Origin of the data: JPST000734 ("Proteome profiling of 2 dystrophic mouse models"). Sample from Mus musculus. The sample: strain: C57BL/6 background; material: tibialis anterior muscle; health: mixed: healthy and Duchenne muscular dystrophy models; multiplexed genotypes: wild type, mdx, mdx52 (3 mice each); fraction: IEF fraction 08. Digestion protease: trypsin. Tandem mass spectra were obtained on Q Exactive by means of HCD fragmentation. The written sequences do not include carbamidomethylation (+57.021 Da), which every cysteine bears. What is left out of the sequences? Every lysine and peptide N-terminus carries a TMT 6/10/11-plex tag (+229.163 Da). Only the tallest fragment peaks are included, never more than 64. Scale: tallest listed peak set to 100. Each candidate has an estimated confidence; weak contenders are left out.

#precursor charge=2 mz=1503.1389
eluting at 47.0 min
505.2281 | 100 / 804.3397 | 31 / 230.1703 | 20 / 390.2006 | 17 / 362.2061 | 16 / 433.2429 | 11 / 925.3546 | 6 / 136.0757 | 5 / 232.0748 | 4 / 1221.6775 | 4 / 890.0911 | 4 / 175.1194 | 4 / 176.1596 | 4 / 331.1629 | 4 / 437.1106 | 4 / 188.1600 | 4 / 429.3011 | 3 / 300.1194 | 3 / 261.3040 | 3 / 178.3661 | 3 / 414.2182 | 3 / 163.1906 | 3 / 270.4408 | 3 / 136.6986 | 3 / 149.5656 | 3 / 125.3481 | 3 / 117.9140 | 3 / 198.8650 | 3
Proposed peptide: CDPSDVGEYQCIIANEGGSCACSAR (60%)
Labelled peaks:
505.2281 | 100 <b2> / 804.3397 | 31 <b5> / 230.1703 | 20 <tag ion> / 390.2006 | 17 <b1> / 362.2061 | 16 <a1> / 433.2429 | 11 <?> / 925.3546 | 6 <y9> / 136.0757 | 5 <imm Y> / 232.0748 | 4 <internal CA> / 1221.6775 | 4 <?> / 890.0911 | 4 <?> / 175.1194 | 4 <y1> / 176.1596 | 4 <?> / 331.1629 | 4 <?> / 437.1106 | 4 <?> / 188.1600 | 4 <?> / 429.3011 | 3 <?> / 300.1194 | 3 <internal DPS> / 261.3040 | 3 <?> / 178.3661 | 3 <?> / 414.2182 | 3 <?> / 163.1906 | 3 <?> / 270.4408 | 3 <?> / 136.6986 | 3 <?> / 149.5656 | 3 <?> / 125.3481 | 3 <?> / 117.9140 | 3 <?> / 198.8650 | 3 <?>